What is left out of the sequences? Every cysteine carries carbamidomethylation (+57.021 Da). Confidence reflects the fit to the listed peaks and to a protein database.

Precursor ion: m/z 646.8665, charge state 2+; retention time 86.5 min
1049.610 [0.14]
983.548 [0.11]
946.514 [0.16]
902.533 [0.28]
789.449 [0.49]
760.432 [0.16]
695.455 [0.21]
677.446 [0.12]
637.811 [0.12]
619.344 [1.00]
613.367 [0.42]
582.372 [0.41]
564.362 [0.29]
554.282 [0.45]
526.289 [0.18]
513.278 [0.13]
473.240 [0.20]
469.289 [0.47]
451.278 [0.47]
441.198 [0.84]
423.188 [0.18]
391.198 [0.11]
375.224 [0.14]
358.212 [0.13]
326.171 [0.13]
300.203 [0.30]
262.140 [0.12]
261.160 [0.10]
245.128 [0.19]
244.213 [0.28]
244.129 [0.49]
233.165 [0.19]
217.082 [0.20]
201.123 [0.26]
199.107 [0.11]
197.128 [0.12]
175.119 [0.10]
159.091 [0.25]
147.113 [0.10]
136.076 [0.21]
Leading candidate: SGVFLGIPFLDK
Match confidence: near certain
Formula: C63H97N13O16
Backbone bonds with an ion: 7 of 11
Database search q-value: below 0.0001
Source protein: DUF4870 domain-containing protein (EHI_010350, C4LYT2)
Residues: 114-125
Protein's organism: Entamoeba histolytica
Peak assignments:
147.113	y1+
244.129	b3+
262.140	y2+
358.212	IPF internal
375.224	y3+
391.198	b4+
473.240	PFLD internal
619.344	y5+
789.449	y7+
902.533	y8+
1049.610	y9+

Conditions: Sampled organism(s): Entamoeba histolytica HM-1:IMSS. Digestion: trypsin. Measurements were performed with Orbitrap Fusion Lumos as the instrument.